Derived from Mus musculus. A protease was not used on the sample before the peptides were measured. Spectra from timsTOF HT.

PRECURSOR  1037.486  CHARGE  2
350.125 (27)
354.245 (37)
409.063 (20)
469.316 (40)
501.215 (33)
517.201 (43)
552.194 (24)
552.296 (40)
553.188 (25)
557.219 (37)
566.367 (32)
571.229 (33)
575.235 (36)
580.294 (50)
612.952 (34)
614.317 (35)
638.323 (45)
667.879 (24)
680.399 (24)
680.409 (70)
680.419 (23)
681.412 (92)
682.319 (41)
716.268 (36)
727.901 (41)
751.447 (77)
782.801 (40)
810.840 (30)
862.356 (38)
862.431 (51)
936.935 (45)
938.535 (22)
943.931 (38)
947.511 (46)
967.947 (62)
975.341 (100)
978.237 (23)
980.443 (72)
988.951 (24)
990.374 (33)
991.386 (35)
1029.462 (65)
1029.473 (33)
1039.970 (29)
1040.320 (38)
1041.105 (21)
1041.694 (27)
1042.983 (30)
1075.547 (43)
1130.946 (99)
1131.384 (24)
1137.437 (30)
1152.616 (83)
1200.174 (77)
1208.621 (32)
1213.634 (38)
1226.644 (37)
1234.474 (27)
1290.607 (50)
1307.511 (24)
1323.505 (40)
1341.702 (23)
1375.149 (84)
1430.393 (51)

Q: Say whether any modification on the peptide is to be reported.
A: Modifications to report: none.

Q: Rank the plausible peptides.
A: MGYSMYQEFWANPKPKP, probability 0.99

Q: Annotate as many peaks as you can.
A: 751.447 y7, 680.409 y6, 469.316 y4, 1323.505 b10, 1213.634 y10, 991.386 b8 isotope, 990.374 b8, 566.367 y5, 1137.437 b9, 552.194 b5-H2O, 1341.702 y11

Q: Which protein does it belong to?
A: HIG1 domain family member 1A, mitochondrial (Higd1a, Q9JLR9), residues 79 to 95.

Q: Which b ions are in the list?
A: b8, b9 and b10.

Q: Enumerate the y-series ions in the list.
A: y4, y5, y6, y7, y10 and y11.